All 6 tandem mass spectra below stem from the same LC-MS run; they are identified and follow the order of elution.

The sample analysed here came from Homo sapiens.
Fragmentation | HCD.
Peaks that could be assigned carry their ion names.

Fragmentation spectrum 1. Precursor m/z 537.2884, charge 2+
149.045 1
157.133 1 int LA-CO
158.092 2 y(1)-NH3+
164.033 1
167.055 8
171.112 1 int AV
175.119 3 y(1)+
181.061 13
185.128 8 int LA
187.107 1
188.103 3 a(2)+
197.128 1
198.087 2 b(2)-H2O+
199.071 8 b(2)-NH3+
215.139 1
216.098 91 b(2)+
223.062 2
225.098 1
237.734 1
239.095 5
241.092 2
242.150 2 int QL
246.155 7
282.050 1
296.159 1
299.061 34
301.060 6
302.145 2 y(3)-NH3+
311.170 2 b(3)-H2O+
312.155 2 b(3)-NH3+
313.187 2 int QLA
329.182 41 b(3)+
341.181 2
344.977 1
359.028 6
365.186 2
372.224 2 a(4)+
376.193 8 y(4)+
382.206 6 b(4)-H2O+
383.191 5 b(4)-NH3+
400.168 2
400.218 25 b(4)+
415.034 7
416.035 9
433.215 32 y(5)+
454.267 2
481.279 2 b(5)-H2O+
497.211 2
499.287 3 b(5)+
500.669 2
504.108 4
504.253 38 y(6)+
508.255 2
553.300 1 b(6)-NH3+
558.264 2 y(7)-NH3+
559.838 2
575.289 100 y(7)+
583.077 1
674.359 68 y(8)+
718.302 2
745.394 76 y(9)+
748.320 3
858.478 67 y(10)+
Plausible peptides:
* SQLAVAAGGSGR [99%]
Share of listed intensity explained: 82%

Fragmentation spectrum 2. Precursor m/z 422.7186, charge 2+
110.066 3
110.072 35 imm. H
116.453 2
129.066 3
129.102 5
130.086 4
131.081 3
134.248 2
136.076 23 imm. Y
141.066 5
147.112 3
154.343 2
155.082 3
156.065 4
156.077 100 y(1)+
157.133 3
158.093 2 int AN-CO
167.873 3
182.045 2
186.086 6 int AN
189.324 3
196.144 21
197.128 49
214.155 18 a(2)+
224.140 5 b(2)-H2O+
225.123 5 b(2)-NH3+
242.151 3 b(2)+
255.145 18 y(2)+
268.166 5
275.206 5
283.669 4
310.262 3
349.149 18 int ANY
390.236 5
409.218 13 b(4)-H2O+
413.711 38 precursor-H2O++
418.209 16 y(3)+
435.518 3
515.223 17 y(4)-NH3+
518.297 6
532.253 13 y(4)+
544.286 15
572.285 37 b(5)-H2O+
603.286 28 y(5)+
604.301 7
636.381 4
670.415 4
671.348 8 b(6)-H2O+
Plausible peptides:
* QLANYVH [99%]
Share of listed intensity explained: 69%

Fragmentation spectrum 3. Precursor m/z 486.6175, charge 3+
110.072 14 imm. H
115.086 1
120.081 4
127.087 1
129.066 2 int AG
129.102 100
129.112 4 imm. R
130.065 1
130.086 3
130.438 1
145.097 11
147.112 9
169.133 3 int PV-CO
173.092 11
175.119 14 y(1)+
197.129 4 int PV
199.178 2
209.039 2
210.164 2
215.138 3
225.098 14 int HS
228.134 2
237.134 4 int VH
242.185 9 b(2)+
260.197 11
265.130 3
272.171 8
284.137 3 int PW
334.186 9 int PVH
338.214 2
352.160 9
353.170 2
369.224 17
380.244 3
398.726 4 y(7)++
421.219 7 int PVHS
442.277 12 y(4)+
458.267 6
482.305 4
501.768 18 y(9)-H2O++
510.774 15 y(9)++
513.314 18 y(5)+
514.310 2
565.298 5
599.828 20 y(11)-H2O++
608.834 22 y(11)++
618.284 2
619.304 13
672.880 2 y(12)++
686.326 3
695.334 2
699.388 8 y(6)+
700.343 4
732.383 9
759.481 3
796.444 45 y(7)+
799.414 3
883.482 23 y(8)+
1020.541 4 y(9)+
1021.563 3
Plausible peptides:
* LKPVHSPWAGPIR [99%]
Share of listed intensity explained: 51%

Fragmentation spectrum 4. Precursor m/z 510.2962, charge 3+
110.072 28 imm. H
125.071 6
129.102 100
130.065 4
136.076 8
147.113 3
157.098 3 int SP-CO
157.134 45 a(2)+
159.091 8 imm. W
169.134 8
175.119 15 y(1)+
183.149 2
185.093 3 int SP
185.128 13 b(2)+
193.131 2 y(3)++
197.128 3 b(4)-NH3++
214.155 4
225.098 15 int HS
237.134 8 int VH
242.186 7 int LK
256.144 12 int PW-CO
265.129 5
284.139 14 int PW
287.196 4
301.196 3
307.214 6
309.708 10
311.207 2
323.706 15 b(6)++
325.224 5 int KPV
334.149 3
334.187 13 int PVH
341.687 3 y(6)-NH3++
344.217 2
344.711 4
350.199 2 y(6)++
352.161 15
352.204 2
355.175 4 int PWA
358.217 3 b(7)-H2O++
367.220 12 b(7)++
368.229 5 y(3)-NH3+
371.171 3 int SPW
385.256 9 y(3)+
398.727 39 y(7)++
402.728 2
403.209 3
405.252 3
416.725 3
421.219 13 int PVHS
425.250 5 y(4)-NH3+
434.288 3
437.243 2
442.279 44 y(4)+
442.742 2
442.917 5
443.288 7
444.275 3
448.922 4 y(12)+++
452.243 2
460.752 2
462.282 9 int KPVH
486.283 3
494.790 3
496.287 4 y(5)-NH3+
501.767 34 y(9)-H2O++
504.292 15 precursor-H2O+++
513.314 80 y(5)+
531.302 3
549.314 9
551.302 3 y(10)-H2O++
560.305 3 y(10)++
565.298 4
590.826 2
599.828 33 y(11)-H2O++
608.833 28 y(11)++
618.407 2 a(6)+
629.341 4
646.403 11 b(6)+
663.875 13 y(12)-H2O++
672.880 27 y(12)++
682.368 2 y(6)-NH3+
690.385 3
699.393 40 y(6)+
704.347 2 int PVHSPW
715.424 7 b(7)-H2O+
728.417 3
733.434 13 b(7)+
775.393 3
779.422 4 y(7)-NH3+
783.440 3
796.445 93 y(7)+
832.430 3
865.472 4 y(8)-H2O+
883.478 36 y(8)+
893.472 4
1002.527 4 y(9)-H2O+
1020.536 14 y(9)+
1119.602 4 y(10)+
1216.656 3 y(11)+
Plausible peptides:
* ALKPVHSPWAGPIR [99%]
Share of listed intensity explained: 75%

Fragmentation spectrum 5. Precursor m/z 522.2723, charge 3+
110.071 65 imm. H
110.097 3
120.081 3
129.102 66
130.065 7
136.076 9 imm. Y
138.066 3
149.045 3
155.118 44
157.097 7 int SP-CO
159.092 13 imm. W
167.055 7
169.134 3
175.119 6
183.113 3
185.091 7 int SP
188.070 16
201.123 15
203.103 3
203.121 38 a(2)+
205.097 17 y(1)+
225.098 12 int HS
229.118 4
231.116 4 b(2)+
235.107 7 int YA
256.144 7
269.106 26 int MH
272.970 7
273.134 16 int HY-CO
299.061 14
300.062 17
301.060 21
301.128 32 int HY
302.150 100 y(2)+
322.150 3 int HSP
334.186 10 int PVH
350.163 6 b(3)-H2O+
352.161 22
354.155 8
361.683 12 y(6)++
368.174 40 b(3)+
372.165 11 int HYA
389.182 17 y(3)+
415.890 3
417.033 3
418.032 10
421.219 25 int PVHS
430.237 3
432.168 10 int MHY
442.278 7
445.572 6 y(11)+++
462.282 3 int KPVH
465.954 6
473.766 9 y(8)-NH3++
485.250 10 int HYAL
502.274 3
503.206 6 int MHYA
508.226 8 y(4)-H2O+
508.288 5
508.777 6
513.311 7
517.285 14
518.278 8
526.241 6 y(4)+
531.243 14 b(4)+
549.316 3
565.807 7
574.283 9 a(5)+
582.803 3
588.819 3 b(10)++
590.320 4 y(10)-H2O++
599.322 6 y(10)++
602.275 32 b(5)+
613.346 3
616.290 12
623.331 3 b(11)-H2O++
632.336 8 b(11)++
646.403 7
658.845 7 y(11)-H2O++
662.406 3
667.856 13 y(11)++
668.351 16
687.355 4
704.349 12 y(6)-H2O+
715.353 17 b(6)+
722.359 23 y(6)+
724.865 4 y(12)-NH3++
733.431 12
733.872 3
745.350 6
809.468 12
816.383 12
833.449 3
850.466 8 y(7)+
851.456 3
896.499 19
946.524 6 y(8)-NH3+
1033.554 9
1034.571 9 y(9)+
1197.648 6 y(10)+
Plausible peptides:
* VMHYALKPVHSPW [99%]
Share of listed intensity explained: 59%

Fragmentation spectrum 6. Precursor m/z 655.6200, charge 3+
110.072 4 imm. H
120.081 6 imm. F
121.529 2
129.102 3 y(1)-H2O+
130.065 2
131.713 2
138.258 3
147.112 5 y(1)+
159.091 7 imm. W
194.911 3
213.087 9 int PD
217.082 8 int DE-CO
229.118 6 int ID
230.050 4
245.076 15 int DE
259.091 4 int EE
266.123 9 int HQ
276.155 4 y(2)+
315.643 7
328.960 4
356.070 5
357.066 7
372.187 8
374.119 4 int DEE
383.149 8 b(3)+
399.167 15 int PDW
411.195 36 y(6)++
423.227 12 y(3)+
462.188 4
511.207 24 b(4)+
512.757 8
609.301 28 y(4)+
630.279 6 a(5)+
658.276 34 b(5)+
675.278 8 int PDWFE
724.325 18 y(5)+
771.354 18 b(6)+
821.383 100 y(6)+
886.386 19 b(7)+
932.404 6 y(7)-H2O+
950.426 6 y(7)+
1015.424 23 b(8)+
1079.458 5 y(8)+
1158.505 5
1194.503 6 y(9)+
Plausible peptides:
* NMHQFIDEEPDWFEK [99%]
Share of listed intensity explained: 88%